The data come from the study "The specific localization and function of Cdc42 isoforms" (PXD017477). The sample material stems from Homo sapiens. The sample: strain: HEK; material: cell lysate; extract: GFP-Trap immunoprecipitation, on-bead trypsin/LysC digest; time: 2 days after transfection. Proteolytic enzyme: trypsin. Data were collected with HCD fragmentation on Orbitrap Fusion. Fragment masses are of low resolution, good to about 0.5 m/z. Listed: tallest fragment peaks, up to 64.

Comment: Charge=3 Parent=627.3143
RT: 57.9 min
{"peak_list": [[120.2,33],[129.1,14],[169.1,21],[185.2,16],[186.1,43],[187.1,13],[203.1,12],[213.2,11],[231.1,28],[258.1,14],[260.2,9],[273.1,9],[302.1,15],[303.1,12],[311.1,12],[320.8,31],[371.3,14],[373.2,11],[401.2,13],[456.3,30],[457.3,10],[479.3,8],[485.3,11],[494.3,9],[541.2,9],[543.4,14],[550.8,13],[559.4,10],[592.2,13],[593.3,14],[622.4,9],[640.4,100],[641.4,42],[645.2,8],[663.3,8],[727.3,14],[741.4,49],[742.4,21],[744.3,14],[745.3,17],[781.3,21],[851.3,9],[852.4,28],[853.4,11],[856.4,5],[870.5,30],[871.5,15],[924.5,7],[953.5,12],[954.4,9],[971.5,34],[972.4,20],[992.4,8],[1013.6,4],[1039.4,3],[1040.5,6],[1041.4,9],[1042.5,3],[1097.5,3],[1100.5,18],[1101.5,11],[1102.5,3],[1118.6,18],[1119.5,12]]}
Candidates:
#1 ANSTSDSVFTETPSPVLK [confident, 99%]
PTMs: none
Formula: C81H130N20O31
Share of listed intensity explained: 62%
Bond coverage: 11 of 17
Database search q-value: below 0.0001
Residues whose order the peaks leave open: A1-N2, T4-S7, P15-V16, L17-K18
Peak assignments: 640.4 -> y6, 741.4 -> y7, 186.1 -> b2, 641.4 -> y6 isotope, 971.5 -> y9, 120.2 -> Imm-F, 320.8 -> y6++, 456.3 -> y4, 870.5 -> y8, 169.1 -> b2-NH3, 742.4 -> y7 isotope, 972.4 -> y9 isotope, 1118.6 -> y10, 871.5 -> y8 isotope, 129.1 -> y1-H2O, 744.3 -> b8-H2O, 371.3 -> y7++, 543.4 -> y5, 550.8 -> y10-H2O++, 953.5 -> y9-H2O, 1119.5 -> y10 isotope, 457.3 -> y4 isotope, 273.1 -> b3, 260.2 -> y2, 622.4 -> y6-H2O, 954.4 -> y9-H2O isotope, 663.3 -> b7, 992.4 -> b10-H2O, 645.2 -> b7-H2O